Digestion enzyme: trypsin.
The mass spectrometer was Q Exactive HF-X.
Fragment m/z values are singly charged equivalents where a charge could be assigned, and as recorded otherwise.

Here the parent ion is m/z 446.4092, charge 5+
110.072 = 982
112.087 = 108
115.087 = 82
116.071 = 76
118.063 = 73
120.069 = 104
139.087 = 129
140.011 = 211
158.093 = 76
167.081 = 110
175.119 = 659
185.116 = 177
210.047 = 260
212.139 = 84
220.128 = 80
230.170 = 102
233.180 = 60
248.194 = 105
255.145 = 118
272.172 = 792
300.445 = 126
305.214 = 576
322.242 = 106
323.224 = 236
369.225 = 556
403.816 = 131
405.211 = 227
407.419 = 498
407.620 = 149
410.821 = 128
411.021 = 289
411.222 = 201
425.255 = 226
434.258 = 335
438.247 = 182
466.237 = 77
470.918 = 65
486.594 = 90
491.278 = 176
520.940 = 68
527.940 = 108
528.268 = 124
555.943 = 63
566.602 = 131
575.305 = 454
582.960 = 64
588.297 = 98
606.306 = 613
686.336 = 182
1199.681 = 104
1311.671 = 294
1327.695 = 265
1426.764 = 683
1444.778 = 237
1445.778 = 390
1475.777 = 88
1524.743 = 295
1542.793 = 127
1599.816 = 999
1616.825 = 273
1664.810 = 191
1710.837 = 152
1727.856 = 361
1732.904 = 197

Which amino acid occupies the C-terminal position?
R (arginine).

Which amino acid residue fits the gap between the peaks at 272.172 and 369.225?
The residue mass of proline (P) is 97.053, which matches the gap of 97.053.

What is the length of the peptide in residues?
It has 15 residues.

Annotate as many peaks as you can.
110.07: imm. H
112.09: imm. R-17
158.09: y1-17
175.12: y1
185.12: y3(2+)
255.15: y2-17
272.17: y2
305.21: tag ion
369.23: y3
434.26: b1
438.25: y4-98
491.28: b2
575.31: y5-98
588.30: b3-18
606.31: b3
1199.68: b8-98
1524.74: y12-98

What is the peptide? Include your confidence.
(+304.21)-EGDVLRRS(+79.97)EEHS(+79.97)PPR (0.99)

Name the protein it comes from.
RNA-binding protein 12B (RBM12B, Q8IXT5), residues 243 to 257.

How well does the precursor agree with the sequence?
Expected m/z 446.4094; deviation -0.6 ppm.

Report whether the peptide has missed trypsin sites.
Yes; the enzyme missed 2, after R6 and R7.

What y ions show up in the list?
y1, y2 and y3.